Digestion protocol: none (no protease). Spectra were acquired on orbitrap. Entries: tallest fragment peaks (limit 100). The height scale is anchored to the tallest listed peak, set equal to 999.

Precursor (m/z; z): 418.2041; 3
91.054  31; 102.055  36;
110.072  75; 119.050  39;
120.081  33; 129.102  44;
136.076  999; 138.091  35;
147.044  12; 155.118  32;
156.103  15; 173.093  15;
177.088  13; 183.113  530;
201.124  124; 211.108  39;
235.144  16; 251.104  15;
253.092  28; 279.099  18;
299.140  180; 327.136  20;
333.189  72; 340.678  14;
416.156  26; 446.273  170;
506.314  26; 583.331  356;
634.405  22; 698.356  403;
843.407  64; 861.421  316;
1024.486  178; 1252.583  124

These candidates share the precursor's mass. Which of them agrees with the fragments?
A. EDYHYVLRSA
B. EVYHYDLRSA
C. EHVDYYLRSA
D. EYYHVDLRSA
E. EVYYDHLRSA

The answer is EVYYDHLRSA, option E. Compare the matched b and y ions: 3 for A, 5 for B, 3 for C, 3 for D and 7 for E.

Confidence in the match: near certain, 99%
Peaks accounted for: a1 (102.055), immonium H (110.072), immonium Y (136.076), y2 (177.088), a2 (201.124), b2-18 (211.108), int. YD-28 (251.104), int. DH (253.092), int. YD (279.099), int. YY-28 (299.140), int. YY (327.136), y3 (333.189), y6-18^2 (340.678), int. YDH (416.156), y4 (446.273), y5 (583.331), y6 (698.356), y7-18 (843.407), y7 (861.421), y8 (1024.486)